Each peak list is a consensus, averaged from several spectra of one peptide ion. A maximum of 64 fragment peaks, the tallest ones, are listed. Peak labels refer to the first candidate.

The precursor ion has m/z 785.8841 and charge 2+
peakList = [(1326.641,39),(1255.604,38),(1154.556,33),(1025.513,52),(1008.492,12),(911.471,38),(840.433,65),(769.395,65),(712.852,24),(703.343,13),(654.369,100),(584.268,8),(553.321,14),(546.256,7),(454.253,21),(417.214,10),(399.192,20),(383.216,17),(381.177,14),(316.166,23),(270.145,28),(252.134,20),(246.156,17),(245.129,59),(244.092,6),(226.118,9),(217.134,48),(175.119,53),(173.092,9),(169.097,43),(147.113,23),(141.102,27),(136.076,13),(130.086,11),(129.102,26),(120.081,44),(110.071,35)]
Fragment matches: 175.119 -> y1, 246.156 -> y2, 383.216 -> y3, 454.253 -> y4, 553.321 -> y5, 654.369 -> y6, 769.395 -> y7, 840.433 -> y8, 911.471 -> y9, 1025.513 -> y10, 1154.556 -> y11, 1255.604 -> y12, 1326.641 -> y13, 245.129 -> b2, 316.166 -> b3, 417.214 -> b4, 546.256 -> b5, 1008.492 -> y10-NH3, 703.343 -> y14-H2O 2+, 217.134 -> a2, 141.102 -> PA-CO internal, 169.097 -> PA internal, 173.092 -> AT internal, 244.092 -> EN internal, 252.134 -> PAT-H2O internal, 270.145 -> PAT internal, 399.192 -> PATE internal, 584.268 -> PATENA internal, 110.071 -> H immonium, 120.081 -> F immonium
ID: FPATENAAN(deam)TVAHAR
Certainty: 0.99
Molecular formula: C67H103N21O23
Share of listed intensity explained: 89%
Source protein: Phospho-2-dehydro-3-deoxyheptonate aldolase, Phe-sensitive (aroG, P0AB91)
Location: 26-40
Residues the ladder does not order: F1-P2

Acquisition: Organism: Escherichia coli. Fragmentation mode: HCD.